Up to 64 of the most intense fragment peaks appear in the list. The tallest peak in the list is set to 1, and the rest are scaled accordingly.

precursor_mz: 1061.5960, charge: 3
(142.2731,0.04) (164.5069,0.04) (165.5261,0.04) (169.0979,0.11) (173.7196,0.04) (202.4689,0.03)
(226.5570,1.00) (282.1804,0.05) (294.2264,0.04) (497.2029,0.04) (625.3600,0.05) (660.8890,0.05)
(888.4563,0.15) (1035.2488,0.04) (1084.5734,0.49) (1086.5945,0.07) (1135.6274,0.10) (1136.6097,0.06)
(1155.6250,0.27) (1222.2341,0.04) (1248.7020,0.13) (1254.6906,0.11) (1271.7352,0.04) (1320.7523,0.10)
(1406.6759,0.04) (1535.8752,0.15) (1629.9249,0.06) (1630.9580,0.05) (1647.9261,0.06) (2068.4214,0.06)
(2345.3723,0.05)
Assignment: GVILAAPFHSAAIALSQPALVAPVPEQPYVR - tentative
Fragment annotation:
(142.2731,0.04)[none] (164.5069,0.04)[none] (165.5261,0.04)[none] (169.0979,0.11)[internal AP] (173.7196,0.04)[none] (202.4689,0.03)[none]
(226.5570,1.00)[none] (282.1804,0.05)[internal PAL] (294.2264,0.04)[none] (497.2029,0.04)[none] (625.3600,0.05)[none] (660.8890,0.05)[none]
(888.4563,0.15)[y7] (1035.2488,0.04)[none] (1084.5734,0.49)[y9] (1086.5945,0.07)[y21-H2O^2] (1135.6274,0.10)[b12] (1136.6097,0.06)[none]
(1155.6250,0.27)[y10] (1222.2341,0.04)[none] (1248.7020,0.13)[b13] (1254.6906,0.11)[y11] (1271.7352,0.04)[none] (1320.7523,0.10)[none]
(1406.6759,0.04)[none] (1535.8752,0.15)[y14] (1629.9249,0.06)[b17-H2O] (1630.9580,0.05)[none] (1647.9261,0.06)[b17] (2068.4214,0.06)[none]
(2345.3723,0.05)[none]

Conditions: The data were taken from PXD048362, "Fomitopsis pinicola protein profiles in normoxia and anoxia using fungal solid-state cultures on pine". Sample origin: Fomitopsis pinicola. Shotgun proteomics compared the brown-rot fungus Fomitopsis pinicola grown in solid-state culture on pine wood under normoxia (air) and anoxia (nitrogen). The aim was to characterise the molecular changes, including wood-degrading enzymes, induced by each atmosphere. The digesting enzyme was trypsin. Spectra from Orbitrap Exploris 480.